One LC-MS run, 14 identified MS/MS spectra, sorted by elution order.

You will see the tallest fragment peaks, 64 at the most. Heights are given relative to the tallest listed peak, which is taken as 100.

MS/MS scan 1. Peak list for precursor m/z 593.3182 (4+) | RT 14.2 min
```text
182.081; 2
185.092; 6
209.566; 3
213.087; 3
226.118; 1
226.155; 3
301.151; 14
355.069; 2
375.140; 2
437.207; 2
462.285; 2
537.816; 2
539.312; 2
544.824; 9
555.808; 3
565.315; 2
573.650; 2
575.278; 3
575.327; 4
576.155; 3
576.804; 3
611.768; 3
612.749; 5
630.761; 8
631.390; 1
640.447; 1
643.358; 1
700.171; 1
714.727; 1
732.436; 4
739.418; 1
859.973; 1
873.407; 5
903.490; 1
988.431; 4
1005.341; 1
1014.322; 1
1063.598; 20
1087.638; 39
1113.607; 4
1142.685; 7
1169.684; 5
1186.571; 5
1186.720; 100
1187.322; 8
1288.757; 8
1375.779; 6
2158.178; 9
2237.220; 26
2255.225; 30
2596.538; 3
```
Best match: DPPKQSPGSTSPKPPHTLSRKQ - 90%
Protein: Ribosomal RNA-processing protein 8 (RRP8, O43159); Protein positions: 166-187; Measured neutral mass: 2369.244 Da
Identified fragments: 2255.225 (y21); 2237.220 (y21-18); 1063.598 (y9); 2158.178 (y20); 1288.757 (y11); 185.092 (a2); 1375.779 (y12); 732.436 (y6); 213.087 (b2); 631.390 (y5)

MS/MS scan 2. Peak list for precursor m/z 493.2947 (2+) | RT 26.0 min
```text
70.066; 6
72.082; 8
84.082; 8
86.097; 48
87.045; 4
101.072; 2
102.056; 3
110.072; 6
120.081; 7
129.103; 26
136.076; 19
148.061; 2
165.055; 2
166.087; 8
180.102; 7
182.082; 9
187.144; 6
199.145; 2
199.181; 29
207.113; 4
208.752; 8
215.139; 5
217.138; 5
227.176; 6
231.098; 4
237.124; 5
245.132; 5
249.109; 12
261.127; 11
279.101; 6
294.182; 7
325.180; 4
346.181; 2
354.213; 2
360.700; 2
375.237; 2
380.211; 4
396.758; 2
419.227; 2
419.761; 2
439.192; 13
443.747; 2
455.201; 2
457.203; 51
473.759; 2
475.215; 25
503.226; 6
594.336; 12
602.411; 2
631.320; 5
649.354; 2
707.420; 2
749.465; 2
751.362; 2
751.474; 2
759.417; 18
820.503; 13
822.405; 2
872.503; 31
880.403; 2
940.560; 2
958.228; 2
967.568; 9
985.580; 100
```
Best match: LLKKHEAF - 99%
Measured neutral mass: 984.575 Da
Identified fragments: 985.580 (p); 86.097 (immonium L/I); 872.503 (y7); 199.181 (a2); 759.417 (y6); 820.503 (b7); 166.087 (y1); 84.082 (immonium K-17); 120.081 (immonium F); 227.176 (b2); 110.072 (immonium H); 503.226 (y4); 631.320 (y5); 237.124 (y2); 380.211 (y6^2); 102.056 (immonium E); 749.465 (b6); 375.237 (b6^2); 602.411 (b5-18)

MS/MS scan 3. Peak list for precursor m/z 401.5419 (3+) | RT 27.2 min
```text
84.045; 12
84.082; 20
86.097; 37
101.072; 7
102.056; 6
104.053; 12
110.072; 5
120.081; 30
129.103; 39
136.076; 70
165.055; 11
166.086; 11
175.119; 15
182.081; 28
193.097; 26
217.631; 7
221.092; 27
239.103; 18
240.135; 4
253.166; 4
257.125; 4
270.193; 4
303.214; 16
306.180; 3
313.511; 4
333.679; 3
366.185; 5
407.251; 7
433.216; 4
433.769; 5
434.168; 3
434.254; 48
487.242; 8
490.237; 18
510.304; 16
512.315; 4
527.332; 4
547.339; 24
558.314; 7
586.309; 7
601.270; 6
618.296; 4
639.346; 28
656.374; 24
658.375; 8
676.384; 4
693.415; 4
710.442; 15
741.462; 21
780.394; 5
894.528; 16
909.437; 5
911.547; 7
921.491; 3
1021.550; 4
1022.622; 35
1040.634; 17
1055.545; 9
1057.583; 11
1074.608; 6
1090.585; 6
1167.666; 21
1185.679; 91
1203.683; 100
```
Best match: IRHMQNEKF - 90%
Protein: Aryl hydrocarbon receptor (AHR, P35869); Protein positions: 553-561; Measured neutral mass: 1201.604 Da
Identified fragments: 86.097 (immonium L/I); 120.081 (immonium F); 84.082 (immonium K-17); 104.053 (immonium M); 84.045 (immonium E-18); 166.086 (y1); 101.072 (immonium Q); 407.251 (b3); 102.056 (immonium E); 909.437 (b7); 110.072 (immonium H); 780.394 (b6); 253.166 (b2-17); 270.193 (b2); 333.679 (b5^2)
Probable co-eluting peptide: KRLEEIMKR [z=3] - 175.119 (y1); 303.214 (y2); 434.254 (y3); 527.332 (b4); 547.339 (y4); 656.374 (b5); 676.384 (y5); 1074.608 (y8)

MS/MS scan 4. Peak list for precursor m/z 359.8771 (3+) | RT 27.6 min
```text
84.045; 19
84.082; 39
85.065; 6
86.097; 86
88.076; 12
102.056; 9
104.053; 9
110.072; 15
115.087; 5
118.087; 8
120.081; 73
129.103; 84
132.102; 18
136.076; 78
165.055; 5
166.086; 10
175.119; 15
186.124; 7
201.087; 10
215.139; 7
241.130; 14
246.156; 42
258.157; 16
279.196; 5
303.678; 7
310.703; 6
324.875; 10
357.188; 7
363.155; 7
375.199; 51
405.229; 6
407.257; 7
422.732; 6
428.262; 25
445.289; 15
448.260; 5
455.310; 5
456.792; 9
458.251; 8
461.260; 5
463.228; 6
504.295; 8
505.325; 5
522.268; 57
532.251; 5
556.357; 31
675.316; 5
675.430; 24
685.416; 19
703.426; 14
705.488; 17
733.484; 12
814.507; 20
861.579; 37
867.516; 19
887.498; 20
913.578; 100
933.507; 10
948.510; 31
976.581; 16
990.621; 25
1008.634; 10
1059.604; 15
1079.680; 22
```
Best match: TRIGKFEAR - 99%
Protein: Eukaryotic translation initiation factor 3 subunit I (EIF3I, Q13347); Protein positions: 260-268; Measured neutral mass: 1076.609 Da
Identified fragments: 86.097 (immonium L/I); 120.081 (immonium F); 522.268 (y4); 375.199 (y3); 246.156 (y2); 84.082 (immonium K-17); 556.357 (b5); 428.262 (b4); 675.430 (a6); 685.416 (b6-18); 84.045 (immonium E-18); 258.157 (b2); 175.119 (y1); 241.130 (b2-17); 703.426 (b6); 102.056 (immonium E); 186.124 (b3^2); 357.188 (y3-18); 455.310 (internal-RIGK)

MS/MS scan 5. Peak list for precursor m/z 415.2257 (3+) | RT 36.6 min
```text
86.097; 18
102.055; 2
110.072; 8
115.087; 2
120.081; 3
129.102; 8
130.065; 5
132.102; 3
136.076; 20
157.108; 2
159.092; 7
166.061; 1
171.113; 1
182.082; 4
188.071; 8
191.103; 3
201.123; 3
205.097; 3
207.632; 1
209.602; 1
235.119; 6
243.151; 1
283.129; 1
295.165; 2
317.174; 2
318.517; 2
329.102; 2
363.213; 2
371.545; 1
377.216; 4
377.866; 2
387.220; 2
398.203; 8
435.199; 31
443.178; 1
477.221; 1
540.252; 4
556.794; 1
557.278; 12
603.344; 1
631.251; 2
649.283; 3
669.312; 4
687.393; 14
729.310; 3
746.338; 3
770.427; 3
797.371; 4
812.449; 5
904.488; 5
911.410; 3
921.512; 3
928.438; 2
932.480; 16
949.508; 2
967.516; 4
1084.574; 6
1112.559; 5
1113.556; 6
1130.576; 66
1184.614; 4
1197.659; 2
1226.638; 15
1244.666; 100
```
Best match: RREDVRHYL - 99%
Protein: Plectin (PLEC, Q15149); Protein positions: 2821-2829; Measured neutral mass: 1242.655 Da
Identified fragments: 136.076 (immonium Y); 86.097 (immonium L/I); 932.480 (b7-17); 687.393 (y5); 557.278 (b4); 110.072 (immonium H); 812.449 (b6); 540.252 (b4-17); 921.512 (a7); 132.102 (y1); 295.165 (y2); 949.508 (b7); 157.108 (b2^2); 102.055 (immonium E); 556.794 (b8^2)
Probable co-eluting peptide: RYDPHQNQW [z=3] - 205.097 (y1); 435.199 (b3); 669.312 (b5); 797.371 (b6); 911.410 (b7)

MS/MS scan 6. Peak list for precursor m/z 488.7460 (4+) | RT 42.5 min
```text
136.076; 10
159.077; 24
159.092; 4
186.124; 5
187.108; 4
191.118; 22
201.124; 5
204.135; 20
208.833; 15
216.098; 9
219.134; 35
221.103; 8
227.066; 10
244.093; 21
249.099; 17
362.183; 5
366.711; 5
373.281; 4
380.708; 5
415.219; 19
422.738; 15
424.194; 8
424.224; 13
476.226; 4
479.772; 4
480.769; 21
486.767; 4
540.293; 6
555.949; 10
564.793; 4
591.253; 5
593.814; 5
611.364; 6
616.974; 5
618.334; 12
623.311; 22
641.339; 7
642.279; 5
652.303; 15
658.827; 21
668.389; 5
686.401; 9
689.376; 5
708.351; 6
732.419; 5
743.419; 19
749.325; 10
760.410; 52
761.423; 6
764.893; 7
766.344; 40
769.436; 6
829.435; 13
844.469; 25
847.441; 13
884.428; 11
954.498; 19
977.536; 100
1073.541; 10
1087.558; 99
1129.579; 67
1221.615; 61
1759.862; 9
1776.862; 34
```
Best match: SAQHLDNVDQTGPKAWKG - 99%
Protein: Ribosomal RNA-processing protein 8 (RRP8, O43159); Protein positions: 144-161; Measured neutral mass: 1950.955 Da
Identified fragments: 1087.558 (y10); 766.344 (b7); 1776.862 (y16-17); 844.469 (y8); 159.077 (b2); 204.135 (y2); 743.419 (y7); 652.303 (b6); 422.738 (y8^2); 749.325 (b7-17); 555.949 (y15^3); 686.401 (y6); 424.194 (b4); 764.893 (y14^2); 611.364 (internal-PKAWK); 708.351 (y13^2); 593.814 (y11^2); 186.124 (y2-18); 159.092 (immonium W); 486.767 (y9^2); 187.108 (y2-17)

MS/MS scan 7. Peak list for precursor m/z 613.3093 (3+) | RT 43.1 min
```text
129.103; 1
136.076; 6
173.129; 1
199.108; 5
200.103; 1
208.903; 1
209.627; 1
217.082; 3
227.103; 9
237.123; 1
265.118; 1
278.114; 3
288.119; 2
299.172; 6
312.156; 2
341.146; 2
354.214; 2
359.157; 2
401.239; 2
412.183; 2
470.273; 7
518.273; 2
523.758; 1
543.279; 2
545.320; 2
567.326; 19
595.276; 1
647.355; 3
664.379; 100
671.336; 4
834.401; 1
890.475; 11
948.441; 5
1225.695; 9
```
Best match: ISEAAAQYNPEPPPPRT - 90%
Protein: Calpain small subunit 1 (CAPNS1, P04632); Protein positions: 69-85; Measured neutral mass: 1836.906 Da
Identified fragments: 664.379 (y6); 567.326 (y5); 890.475 (y8); 227.103 (internal-PE); 470.273 (y4); 136.076 (immonium Y); 948.441 (b9); 199.108 (internal-PE-28); 671.336 (b7); 217.082 (internal-SE); 647.355 (y6-17); 278.114 (internal-YN); 288.119 (internal-SEA); 545.320 (internal-PPPPR); 543.279 (b6); 341.146 (internal-NPE); 359.157 (internal-SEAA); 312.156 (b3-18); 173.129 (a2); 834.401 (b8); 200.103 (internal-AQ)

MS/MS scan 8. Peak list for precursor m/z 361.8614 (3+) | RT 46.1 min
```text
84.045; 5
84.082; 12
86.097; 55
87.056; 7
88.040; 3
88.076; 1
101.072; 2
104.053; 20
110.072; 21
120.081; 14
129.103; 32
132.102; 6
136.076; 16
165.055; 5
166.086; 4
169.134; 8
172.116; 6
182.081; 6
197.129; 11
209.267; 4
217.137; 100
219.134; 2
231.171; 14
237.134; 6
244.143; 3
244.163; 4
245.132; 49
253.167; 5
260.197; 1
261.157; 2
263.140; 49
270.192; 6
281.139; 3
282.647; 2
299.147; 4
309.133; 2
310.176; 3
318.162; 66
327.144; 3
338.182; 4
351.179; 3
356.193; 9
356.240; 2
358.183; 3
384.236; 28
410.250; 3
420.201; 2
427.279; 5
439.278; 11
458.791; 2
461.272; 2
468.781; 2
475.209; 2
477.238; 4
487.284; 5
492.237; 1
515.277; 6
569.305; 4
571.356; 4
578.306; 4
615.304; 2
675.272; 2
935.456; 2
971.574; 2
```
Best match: IRNMNVHSL - 99%
Protein: F-box only protein 21 (FBXO21, O94952); Protein positions: 534-542; Measured neutral mass: 1082.562 Da
Identified fragments: 86.097 (immonium L/I); 384.236 (b3); 110.072 (immonium H); 104.053 (immonium M); 356.193 (y3); 87.056 (immonium N); 515.277 (b4); 132.102 (y1); 270.192 (b2); 253.167 (b2-17); 487.284 (a4); 338.182 (y3-18); 569.305 (y5); 477.238 (y8-17^2); 351.179 (internal-NVH); 219.134 (y2); 935.456 (b8-17); 356.240 (a3)

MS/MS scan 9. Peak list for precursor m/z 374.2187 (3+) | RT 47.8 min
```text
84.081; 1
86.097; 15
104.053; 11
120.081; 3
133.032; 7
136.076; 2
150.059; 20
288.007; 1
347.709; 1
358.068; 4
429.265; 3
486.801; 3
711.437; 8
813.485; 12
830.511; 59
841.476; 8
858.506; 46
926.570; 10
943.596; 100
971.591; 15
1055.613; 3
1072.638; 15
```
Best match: KRVRNGFLM - 90%
Protein: Collagen alpha-3(VI) chain (COL6A3, P12111); Protein positions: 2500-2508; Measured neutral mass: 1119.634 Da
Identified fragments: 943.596 (a8); 830.511 (a7); 858.506 (b7); 150.059 (y1); 971.591 (b8); 86.097 (immonium L/I); 104.053 (immonium M); 841.476 (b7-17); 711.437 (b6); 120.081 (immonium F); 84.081 (immonium K-17); 347.709 (b6-17^2)

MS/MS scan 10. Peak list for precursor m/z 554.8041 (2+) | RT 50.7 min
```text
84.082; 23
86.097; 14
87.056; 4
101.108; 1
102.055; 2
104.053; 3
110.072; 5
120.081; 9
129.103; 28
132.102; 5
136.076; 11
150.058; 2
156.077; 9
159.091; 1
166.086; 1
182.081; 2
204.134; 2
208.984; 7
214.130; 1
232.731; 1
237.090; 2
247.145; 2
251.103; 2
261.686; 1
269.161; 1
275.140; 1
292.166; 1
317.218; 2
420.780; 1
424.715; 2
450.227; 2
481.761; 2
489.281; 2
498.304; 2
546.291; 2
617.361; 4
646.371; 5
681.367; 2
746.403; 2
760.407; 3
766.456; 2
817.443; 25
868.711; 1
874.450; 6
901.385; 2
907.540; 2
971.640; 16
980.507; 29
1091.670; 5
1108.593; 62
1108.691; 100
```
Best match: KYAELRDTI - 99%
Protein: Unconventional myosin-VI (MYO6, Q9UM54); Protein positions: 1090-1098; Measured neutral mass: 1107.594 Da
Identified fragments: 1108.593 (p); 980.507 (y8); 817.443 (y7); 84.082 (immonium K-17); 86.097 (immonium L/I); 136.076 (immonium Y); 132.102 (y1); 617.361 (y5); 546.291 (p-17^2); 746.403 (y6); 102.055 (immonium E); 101.108 (a1); 275.140 (b2-17); 292.166 (b2)

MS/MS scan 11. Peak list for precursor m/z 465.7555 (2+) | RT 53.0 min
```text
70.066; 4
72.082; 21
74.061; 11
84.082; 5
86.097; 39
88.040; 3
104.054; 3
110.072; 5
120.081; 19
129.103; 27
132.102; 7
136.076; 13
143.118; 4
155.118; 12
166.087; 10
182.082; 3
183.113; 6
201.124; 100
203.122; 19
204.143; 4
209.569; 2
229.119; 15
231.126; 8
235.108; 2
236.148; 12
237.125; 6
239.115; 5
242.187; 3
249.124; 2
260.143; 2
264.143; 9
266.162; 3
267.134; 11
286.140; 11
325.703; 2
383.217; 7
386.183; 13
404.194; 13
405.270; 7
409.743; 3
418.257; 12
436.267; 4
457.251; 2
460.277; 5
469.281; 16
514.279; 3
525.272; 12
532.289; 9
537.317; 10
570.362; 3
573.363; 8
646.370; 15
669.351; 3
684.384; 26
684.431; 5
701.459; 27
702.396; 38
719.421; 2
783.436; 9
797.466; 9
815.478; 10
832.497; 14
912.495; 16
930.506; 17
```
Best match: DLGIKHTF - 99%
Protein: Mast cell carboxypeptidase A (CPA3, P15088); Protein positions: 368-375; Measured neutral mass: 929.496 Da
Identified fragments: 201.124 (a2); 86.097 (immonium L/I); 702.396 (y6); 684.384 (y6-18); 120.081 (immonium F); 930.506 (p); 646.370 (b6-18); 229.119 (b2); 386.183 (y3-18); 404.194 (y3); 267.134 (y2); 286.140 (b3); 74.061 (immonium T); 166.087 (y1); 815.478 (y7); 532.289 (y4); 797.466 (y7-18); 383.217 (b7^2); 110.072 (immonium H); 239.115 (internal-HT); 84.082 (immonium K-17); 436.267 (internal-GIKH); 514.279 (y4-18); 88.040 (a1); 242.187 (internal-IK); 266.162 (internal-KH); 249.124 (y2-18)

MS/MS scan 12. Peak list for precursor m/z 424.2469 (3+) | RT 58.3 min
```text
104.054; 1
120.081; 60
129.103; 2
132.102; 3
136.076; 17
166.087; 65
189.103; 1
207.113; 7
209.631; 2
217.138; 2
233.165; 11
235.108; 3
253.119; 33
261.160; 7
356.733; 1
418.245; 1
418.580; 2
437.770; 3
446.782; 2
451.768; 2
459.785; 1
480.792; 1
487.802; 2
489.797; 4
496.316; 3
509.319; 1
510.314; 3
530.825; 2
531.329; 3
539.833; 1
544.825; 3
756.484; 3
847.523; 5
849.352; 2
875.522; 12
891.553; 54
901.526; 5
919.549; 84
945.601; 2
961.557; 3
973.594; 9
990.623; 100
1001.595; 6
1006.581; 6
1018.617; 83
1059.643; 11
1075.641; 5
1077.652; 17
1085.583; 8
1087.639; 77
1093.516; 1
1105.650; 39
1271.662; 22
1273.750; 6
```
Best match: RRKITTYVSF - 90%
Protein: Ubiquitin carboxyl-terminal hydrolase 22 (USP22, Q9UPT9); Protein positions: 419-428; Measured neutral mass: 1269.719 Da
Identified fragments: 990.623 (a8); 919.549 (b7); 1018.617 (b8); 1087.639 (b9-18); 166.087 (y1); 120.081 (immonium F); 891.553 (a7); 1105.650 (b9); 253.119 (y2); 1077.652 (a9); 136.076 (immonium Y); 1001.595 (b8-17); 235.108 (y2-18); 756.484 (b6); 451.768 (b7-17^2); 418.245 (p-18^3)

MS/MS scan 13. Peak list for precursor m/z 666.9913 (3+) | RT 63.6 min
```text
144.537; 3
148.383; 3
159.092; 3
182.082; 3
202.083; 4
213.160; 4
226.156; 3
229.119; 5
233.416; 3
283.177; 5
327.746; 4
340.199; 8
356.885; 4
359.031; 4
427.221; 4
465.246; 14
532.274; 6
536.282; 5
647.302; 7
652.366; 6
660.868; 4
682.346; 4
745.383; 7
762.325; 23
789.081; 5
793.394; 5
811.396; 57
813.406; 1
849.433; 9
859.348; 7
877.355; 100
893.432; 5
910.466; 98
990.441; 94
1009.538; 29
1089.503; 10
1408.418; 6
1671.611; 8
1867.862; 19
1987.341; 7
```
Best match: SNGPKPTEVVLDDDREDL - 99%
Protein: Sorting nexin-2 (SNX2, O60749); Protein positions: 56-73; Measured neutral mass: 1997.952 Da
Identified fragments: 877.355 (y7); 910.466 (b9); 990.441 (y8); 811.396 (b8); 1009.538 (b10); 762.325 (y6); 1867.862 (b17); 1089.503 (y9); 647.302 (y5); 859.348 (y7-18); 532.274 (y4); 652.366 (internal-PKPTEV); 283.177 (internal-GPK); 893.432 (b9-17); 793.394 (b8-18); 229.119 (y2-18); 682.346 (b7); 427.221 (internal-PTEV); 213.160 (internal-VL); 202.083 (b2); 226.156 (internal-PK); 813.406 (y14-18^2)

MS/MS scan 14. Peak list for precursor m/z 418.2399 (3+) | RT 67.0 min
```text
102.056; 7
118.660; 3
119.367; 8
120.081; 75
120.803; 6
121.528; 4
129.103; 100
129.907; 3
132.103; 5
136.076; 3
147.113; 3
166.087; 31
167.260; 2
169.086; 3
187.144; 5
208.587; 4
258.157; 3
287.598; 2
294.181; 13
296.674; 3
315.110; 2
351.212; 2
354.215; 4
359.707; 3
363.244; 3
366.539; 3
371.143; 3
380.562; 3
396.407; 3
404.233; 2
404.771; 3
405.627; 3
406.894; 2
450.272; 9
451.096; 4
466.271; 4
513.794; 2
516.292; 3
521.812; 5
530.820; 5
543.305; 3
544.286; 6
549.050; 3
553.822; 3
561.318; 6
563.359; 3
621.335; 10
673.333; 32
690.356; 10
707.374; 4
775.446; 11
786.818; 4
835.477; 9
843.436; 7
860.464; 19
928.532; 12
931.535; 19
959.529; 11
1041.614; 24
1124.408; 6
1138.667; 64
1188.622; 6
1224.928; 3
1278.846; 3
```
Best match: KRFEELGVKF - 99%
Protein: Lactoylglutathione lyase (GLO1, Q04760); Protein positions: 140-149; Measured neutral mass: 1251.698 Da
Identified fragments: 120.081 (immonium F); 673.333 (b5-17); 166.087 (y1); 931.535 (a8); 860.464 (b7); 294.181 (y2); 959.529 (b8); 690.356 (b5); 450.272 (y4); 843.436 (b7-17); 102.056 (immonium E); 544.286 (b4-17); 561.318 (b4); 563.359 (y5); 543.305 (b4-18)

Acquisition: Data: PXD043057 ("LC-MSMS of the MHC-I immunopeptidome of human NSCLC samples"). Sample origin: Homo sapiens. Sample conditions: material: lung tumor tissue; clinical group: non-small cell lung carcinoma; extract: MHC class I immunoprecipitation (W6/32), eluted peptides. Keep in mind that nobody digested this sample with a protease before measuring it. For these measurements the instrument was orbitrap.